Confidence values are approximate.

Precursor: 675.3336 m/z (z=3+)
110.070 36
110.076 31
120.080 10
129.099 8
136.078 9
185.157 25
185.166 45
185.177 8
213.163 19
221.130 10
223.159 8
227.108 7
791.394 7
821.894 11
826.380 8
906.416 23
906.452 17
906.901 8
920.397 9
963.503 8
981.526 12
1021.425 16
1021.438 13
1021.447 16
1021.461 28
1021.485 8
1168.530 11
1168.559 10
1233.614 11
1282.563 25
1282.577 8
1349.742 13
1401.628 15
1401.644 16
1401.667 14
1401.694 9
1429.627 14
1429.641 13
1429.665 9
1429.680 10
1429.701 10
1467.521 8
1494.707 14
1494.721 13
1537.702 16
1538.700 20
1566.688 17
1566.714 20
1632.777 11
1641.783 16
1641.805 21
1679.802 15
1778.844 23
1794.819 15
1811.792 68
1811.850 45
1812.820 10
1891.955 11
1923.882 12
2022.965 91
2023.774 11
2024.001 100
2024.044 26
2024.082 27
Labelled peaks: {"791.394": "y_6", "906.416": "y_7 +D", "1811.850": "y_14", "213.163": "b_2 +VI", "981.526": "b_8", "1233.614": "b_10 +HD", "1494.707": "b_12 +FN", "1641.783": "b_13 +F", "1778.844": "b_14 +H", "1891.955": "b_15 +I", "1794.819": "y_14-NH3", "963.503": "b_8-H2O", "185.166": "a_2", "2024.001": "precursor", "110.070": "imm. H", "120.080": "imm. F", "136.078": "imm. Y"}
Possible identities:
* VITFNRYSHDFNFHIN (prob. 99%)
Modified residues: none; Chemical formula: C94H130N26O25; Precursor mass error: +4.4 ppm; Intensity explained: 34%; Cleavages seen: 8 of 15; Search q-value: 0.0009; Source protein: Hypoxia up-regulated protein 1 (HYOU1, Q9Y4L1); Residues: 481-496; Taxon: Homo sapiens; Order not fixed by the main ion series: V1-I2, T3-S8, F11-N12

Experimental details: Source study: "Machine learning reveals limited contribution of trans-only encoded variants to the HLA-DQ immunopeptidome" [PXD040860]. The biological material was derived from Homo sapiens. Conditions of this sample: run type: fraction series; strain: IHW09063; material: HLA-homozygous B lymphoblastoid cells; medium: RPMI with 15% fetal bovine serum and sodium pyruvate; extract: HLA-DQ-bound peptides (SPVL3 antibody affinity eluate); fraction: RP-HPLC fraction 23. No protease step here; the peptides were measured undigested. Acquired on TripleTOF 5600.